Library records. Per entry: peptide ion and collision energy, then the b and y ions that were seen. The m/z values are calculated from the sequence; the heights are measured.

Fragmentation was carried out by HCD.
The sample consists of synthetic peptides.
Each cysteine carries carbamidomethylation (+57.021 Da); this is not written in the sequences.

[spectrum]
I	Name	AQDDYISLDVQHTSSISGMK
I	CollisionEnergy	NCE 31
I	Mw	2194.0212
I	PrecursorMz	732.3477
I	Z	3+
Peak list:
m/z:200.103, abundance:100, assignment:b2+
m/z:745.369, abundance:80, assignment:y14++
m/z:801.911, abundance:52, assignment:y15++
m/z:947.461, abundance:46, assignment:y9+
m/z:998.470, abundance:39, assignment:y18++
m/z:147.113, abundance:38, assignment:y1+
m/z:810.403, abundance:37, assignment:y8+
m/z:709.355, abundance:31, assignment:y7+
m/z:1075.520, abundance:30, assignment:y10+
m/z:422.207, abundance:29, assignment:y4+
m/z:1489.732, abundance:26, assignment:y14+
m/z:883.443, abundance:26, assignment:y16++
m/z:430.157, abundance:20, assignment:b4+
m/z:315.130, abundance:20, assignment:b3+
m/z:645.311, abundance:18, assignment:y12++
m/z:701.853, abundance:17, assignment:y13++
m/z:587.798, abundance:16, assignment:y11++
m/z:1174.589, abundance:15, assignment:y11+
m/z:1289.615, abundance:15, assignment:y12+
m/z:335.175, abundance:12, assignment:y3+
m/z:940.957, abundance:11, assignment:y17++
m/z:538.264, abundance:9, assignment:y10++
m/z:278.153, abundance:9, assignment:y2+
m/z:1402.699, abundance:9, assignment:y13+
m/z:474.234, abundance:8, assignment:y9++
m/z:622.323, abundance:6, assignment:y6+
m/z:593.220, abundance:6, assignment:b5+
m/z:906.420, abundance:2, assignment:b8+
m/z:787.360, abundance:1, assignment:b14++
m/z:1248.574, abundance:1, assignment:b11+
m/z:1120.516, abundance:1, assignment:b10+

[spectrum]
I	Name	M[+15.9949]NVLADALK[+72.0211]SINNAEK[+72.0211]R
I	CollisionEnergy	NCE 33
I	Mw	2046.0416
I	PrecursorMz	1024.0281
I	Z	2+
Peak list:
m/z:361.154, abundance:100, assignment:b3+
m/z:1003.517, abundance:75, assignment:y8+
m/z:1203.633, abundance:57, assignment:y9+
m/z:262.086, abundance:50, assignment:b2+
m/z:1502.781, abundance:45, assignment:y12+
m/z:1573.818, abundance:44, assignment:y13+
m/z:1686.902, abundance:37, assignment:y14+
m/z:1387.754, abundance:36, assignment:y11+
m/z:1316.717, abundance:28, assignment:y10+
m/z:803.401, abundance:28, assignment:y6+
m/z:916.485, abundance:17, assignment:y7+
m/z:375.235, abundance:17, assignment:y2+
m/z:474.238, abundance:13, assignment:b4+
m/z:175.119, abundance:11, assignment:y1+
m/z:689.358, abundance:9, assignment:y5+
m/z:731.339, abundance:8, assignment:b7+
m/z:504.278, abundance:8, assignment:y3+
m/z:575.315, abundance:7, assignment:y4+
m/z:660.302, abundance:6, assignment:b6+
m/z:545.275, abundance:6, assignment:b5+
m/z:844.423, abundance:5, assignment:b8+
m/z:1785.970, abundance:3, assignment:y15+
m/z:1044.539, abundance:2, assignment:b9+

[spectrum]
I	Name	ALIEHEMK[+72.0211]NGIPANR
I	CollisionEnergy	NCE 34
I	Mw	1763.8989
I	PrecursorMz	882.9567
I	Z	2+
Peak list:
m/z:457.252, abundance:100, assignment:y4+
m/z:1201.599, abundance:56, assignment:y10+
m/z:1072.557, abundance:52, assignment:y9+
m/z:1338.658, abundance:36, assignment:y11+
m/z:741.400, abundance:30, assignment:y7+
m/z:941.516, abundance:29, assignment:y8+
m/z:669.833, abundance:27, assignment:y11++
m/z:1467.701, abundance:23, assignment:y12+
m/z:693.357, abundance:23, assignment:b6+
m/z:185.128, abundance:21, assignment:b2+
m/z:627.357, abundance:20, assignment:y6+
m/z:175.119, abundance:16, assignment:y1+
m/z:1195.578, abundance:15, assignment:b10+
m/z:1308.662, abundance:13, assignment:b11+
m/z:564.314, abundance:12, assignment:b5+
m/z:824.397, abundance:10, assignment:b7+
m/z:298.213, abundance:9, assignment:b3+
m/z:1024.513, abundance:8, assignment:b8+
m/z:734.354, abundance:5, assignment:y12++
m/z:1580.785, abundance:5, assignment:y13+
m/z:1138.556, abundance:5, assignment:b9+
m/z:570.336, abundance:5, assignment:y5+
m/z:790.896, abundance:5, assignment:y13++
m/z:360.199, abundance:4, assignment:y3+
m/z:289.162, abundance:3, assignment:y2+
m/z:427.255, abundance:3, assignment:b4+
m/z:847.438, abundance:2, assignment:y14++

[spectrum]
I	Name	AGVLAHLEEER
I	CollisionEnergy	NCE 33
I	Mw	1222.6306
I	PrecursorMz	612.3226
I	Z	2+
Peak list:
m/z:812.390, abundance:100, assignment:y6+
m/z:883.427, abundance:98, assignment:y7+
m/z:675.331, abundance:65, assignment:y5+
m/z:228.134, abundance:54, assignment:b3+
m/z:406.698, abundance:54, assignment:y6++
m/z:996.511, abundance:42, assignment:y8+
m/z:498.759, abundance:30, assignment:y8++
m/z:304.162, abundance:29, assignment:y2+
m/z:562.247, abundance:28, assignment:y4+
m/z:442.217, abundance:25, assignment:y7++
m/z:341.218, abundance:16, assignment:b4+
m/z:175.119, abundance:16, assignment:y1+
m/z:549.314, abundance:15, assignment:b6+
m/z:433.204, abundance:13, assignment:y3+
m/z:576.804, abundance:11, assignment:y10++
m/z:548.293, abundance:8, assignment:y9++
m/z:920.484, abundance:7, assignment:b9+
m/z:412.255, abundance:5, assignment:b5+
m/z:662.398, abundance:5, assignment:b7+
m/z:791.441, abundance:3, assignment:b8+
m/z:1049.526, abundance:3, assignment:b10+
m/z:129.066, abundance:2, assignment:b2+
m/z:1095.579, abundance:2, assignment:y9+
m/z:1152.601, abundance:2, assignment:y10+

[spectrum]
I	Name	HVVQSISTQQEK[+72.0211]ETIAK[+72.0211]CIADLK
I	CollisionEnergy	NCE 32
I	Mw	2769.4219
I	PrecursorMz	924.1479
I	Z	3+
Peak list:
m/z:719.370, abundance:100, assignment:b12++
m/z:375.224, abundance:85, assignment:y3+
m/z:237.135, abundance:68, assignment:b2+
m/z:446.261, abundance:51, assignment:y4+
m/z:834.415, abundance:47, assignment:b14++
m/z:260.197, abundance:36, assignment:y2+
m/z:980.516, abundance:33, assignment:b9+
m/z:147.113, abundance:31, assignment:y1+
m/z:664.378, abundance:27, assignment:b6+
m/z:551.294, abundance:25, assignment:b5+
m/z:1237.617, abundance:24, assignment:b11+
m/z:751.410, abundance:8, assignment:b7+
m/z:1317.189, abundance:8, assignment:y22++
m/z:1667.823, abundance:4, assignment:b14+
m/z:336.203, abundance:3, assignment:b3+

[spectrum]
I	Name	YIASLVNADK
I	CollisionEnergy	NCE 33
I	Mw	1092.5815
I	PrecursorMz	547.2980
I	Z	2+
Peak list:
m/z:817.441, abundance:100, assignment:y8+
m/z:277.155, abundance:45, assignment:b2+
m/z:348.192, abundance:16, assignment:b3+
m/z:147.113, abundance:11, assignment:y1+
m/z:746.404, abundance:7, assignment:y7+
m/z:447.220, abundance:5, assignment:y4+
m/z:930.525, abundance:5, assignment:y9+
m/z:546.288, abundance:2, assignment:y5+
m/z:262.140, abundance:2, assignment:y2+
m/z:333.177, abundance:2, assignment:y3+

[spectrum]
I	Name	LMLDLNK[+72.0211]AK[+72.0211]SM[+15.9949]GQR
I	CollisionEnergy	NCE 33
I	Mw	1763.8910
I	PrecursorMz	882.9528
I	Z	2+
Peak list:
m/z:865.420, abundance:100, assignment:y7+
m/z:245.132, abundance:96, assignment:b2+
m/z:594.266, abundance:84, assignment:y5+
m/z:1179.579, abundance:81, assignment:y9+
m/z:794.383, abundance:62, assignment:y6+
m/z:1065.536, abundance:50, assignment:y8+
m/z:473.243, abundance:46, assignment:b4+
m/z:175.119, abundance:35, assignment:y1+
m/z:1407.690, abundance:34, assignment:y11+
m/z:360.199, abundance:34, assignment:y3+
m/z:1292.663, abundance:29, assignment:y10+
m/z:1520.774, abundance:13, assignment:y12+
m/z:303.178, abundance:13, assignment:y2+
m/z:507.234, abundance:12, assignment:y4+
m/z:700.370, abundance:9, assignment:b6+
m/z:358.216, abundance:9, assignment:b3+
m/z:586.323, abundance:9, assignment:b9++
m/z:586.327, abundance:9, assignment:b5+
m/z:703.357, abundance:7, assignment:b11++

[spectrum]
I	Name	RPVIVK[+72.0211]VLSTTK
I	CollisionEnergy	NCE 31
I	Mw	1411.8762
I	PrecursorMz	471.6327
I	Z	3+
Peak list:
m/z:648.393, abundance:100, assignment:y6+
m/z:549.324, abundance:85, assignment:y5+
m/z:436.240, abundance:60, assignment:y4+
m/z:466.314, abundance:58, assignment:b4+
m/z:565.382, abundance:55, assignment:b5+
m/z:353.230, abundance:44, assignment:b3+
m/z:765.498, abundance:40, assignment:b6+
m/z:147.113, abundance:37, assignment:y1+
m/z:383.253, abundance:27, assignment:b6++
m/z:848.509, abundance:26, assignment:y7+
m/z:248.160, abundance:16, assignment:y2+
m/z:864.567, abundance:12, assignment:b7+
m/z:275.166, abundance:11, assignment:y5++
m/z:349.208, abundance:10, assignment:y3+
m/z:474.292, abundance:7, assignment:y8++
m/z:489.329, abundance:6, assignment:b8++
m/z:424.758, abundance:6, assignment:y7++
m/z:947.577, abundance:6, assignment:y8+
m/z:432.787, abundance:5, assignment:b7++
m/z:1064.683, abundance:2, assignment:b9+
m/z:1060.661, abundance:1, assignment:y9+
m/z:233.660, abundance:1, assignment:b4++
m/z:977.651, abundance:1, assignment:b8+

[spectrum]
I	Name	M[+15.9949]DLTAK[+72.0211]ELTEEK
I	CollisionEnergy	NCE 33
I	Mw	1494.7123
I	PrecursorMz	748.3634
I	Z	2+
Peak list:
m/z:1120.573, abundance:100, assignment:y9+
m/z:263.070, abundance:84, assignment:b2+
m/z:376.154, abundance:71, assignment:b3+
m/z:1019.526, abundance:65, assignment:y8+
m/z:948.488, abundance:49, assignment:y7+
m/z:748.372, abundance:39, assignment:y6+
m/z:506.246, abundance:37, assignment:y4+
m/z:619.330, abundance:34, assignment:y5+
m/z:1233.657, abundance:21, assignment:y10+
m/z:276.155, abundance:18, assignment:y2+
m/z:147.113, abundance:15, assignment:y1+
m/z:405.198, abundance:12, assignment:y3+
m/z:477.201, abundance:11, assignment:b4+
m/z:1348.684, abundance:10, assignment:y11+
m/z:548.238, abundance:4, assignment:b5+
m/z:877.397, abundance:3, assignment:b7+
m/z:1091.529, abundance:2, assignment:b9+
m/z:510.266, abundance:2, assignment:y8++
m/z:560.790, abundance:2, assignment:y9++

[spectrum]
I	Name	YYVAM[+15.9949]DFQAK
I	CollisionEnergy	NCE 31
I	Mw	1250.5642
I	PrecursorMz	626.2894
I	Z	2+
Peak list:
m/z:327.134, abundance:100, assignment:b2+
m/z:826.376, abundance:65, assignment:y7+
m/z:925.445, abundance:48, assignment:y8+
m/z:608.304, abundance:35, assignment:y5+
m/z:147.113, abundance:30, assignment:y1+
m/z:755.339, abundance:24, assignment:y6+
m/z:493.277, abundance:21, assignment:y4+
m/z:218.150, abundance:19, assignment:y2+
m/z:346.208, abundance:15, assignment:y3+
m/z:426.202, abundance:14, assignment:b3+
m/z:1088.508, abundance:9, assignment:y9+
m/z:413.692, abundance:9, assignment:y7++
m/z:463.226, abundance:3, assignment:y8++
m/z:644.275, abundance:1, assignment:b5+
m/z:544.758, abundance:1, assignment:y9++
m/z:759.302, abundance:1, assignment:b6+